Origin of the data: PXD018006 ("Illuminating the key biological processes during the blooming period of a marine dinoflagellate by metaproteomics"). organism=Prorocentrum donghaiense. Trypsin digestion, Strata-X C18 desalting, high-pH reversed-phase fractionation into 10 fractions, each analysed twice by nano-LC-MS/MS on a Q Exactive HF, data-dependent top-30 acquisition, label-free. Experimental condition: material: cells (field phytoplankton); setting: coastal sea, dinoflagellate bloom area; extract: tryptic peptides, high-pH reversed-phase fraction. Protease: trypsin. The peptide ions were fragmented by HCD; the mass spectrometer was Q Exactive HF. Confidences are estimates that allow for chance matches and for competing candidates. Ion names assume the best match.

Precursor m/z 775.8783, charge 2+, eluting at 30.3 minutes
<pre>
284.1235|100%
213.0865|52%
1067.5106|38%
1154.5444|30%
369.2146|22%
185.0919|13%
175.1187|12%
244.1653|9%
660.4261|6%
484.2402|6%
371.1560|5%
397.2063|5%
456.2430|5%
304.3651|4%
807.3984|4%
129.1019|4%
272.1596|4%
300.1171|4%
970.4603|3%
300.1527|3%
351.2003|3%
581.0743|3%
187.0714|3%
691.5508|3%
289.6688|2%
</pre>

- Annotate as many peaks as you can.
  y2 +PK = 244.1653, y7 = 807.3984, y8 +Y = 970.4603, y9 +P = 1067.5106, y10 +S = 1154.5444, b2 +PD = 213.0865, b3 +A = 284.1235, b4 +I = 397.2063, b5 +S = 484.2402, y1-H2O = 129.1019, a2 = 185.0919, a4 = 369.2146, a5 = 456.2430, internal DA = 187.0714, internal AIS = 272.1596, internal DAI = 300.1527

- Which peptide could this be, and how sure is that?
  PDAISPYSQFSNPK
P(correct): 99%
Could also be: nothing close